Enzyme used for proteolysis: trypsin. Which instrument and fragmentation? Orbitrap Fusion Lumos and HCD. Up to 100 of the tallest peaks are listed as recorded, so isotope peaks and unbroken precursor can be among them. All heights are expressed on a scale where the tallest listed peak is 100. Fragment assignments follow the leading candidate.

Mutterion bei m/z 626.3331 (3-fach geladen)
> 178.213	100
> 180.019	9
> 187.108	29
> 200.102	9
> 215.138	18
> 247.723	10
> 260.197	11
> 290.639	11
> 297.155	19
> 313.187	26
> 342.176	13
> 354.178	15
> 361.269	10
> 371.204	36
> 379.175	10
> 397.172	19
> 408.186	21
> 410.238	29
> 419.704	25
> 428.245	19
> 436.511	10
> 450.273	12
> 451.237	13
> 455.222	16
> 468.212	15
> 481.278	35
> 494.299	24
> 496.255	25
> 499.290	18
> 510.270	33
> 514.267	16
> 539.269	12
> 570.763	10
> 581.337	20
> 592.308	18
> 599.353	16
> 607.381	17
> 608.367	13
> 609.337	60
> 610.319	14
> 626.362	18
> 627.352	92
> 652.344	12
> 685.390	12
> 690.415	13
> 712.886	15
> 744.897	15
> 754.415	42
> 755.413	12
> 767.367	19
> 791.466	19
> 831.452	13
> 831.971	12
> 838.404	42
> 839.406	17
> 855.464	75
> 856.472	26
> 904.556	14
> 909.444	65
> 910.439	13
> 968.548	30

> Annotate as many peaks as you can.
260.20 → y2
354.18 → b2-NH3
371.20 → b2
397.17 → PPSD internal
419.70 → b7^2
455.22 → b8^2
494.30 → y4
607.38 → y5
652.34 → b5
690.42 → y6-CH4SO
744.90 → y14-H2O^2
754.42 → y6
755.41 → y6+i
767.37 → b6
791.47 → y7-CH4SO
838.40 → b7
839.41 → b7+i
855.46 → y7
856.47 → y7+i
909.44 → b8
968.55 → y8

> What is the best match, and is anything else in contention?
K(gg)QPPSDAALTM(ox)LSFIK
Assignment confidence: 0.99

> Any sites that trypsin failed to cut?
Count: 0.

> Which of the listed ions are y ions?
y2, y4, y5, y6, y7 and y8.

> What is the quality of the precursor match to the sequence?
m/z (calc) = 626.3328; error = +0.6 ppm.

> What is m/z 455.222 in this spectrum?
m/z 455.222 is identified as b8^2, representing the first 8 residues (KQPPSDAA), charge 2+.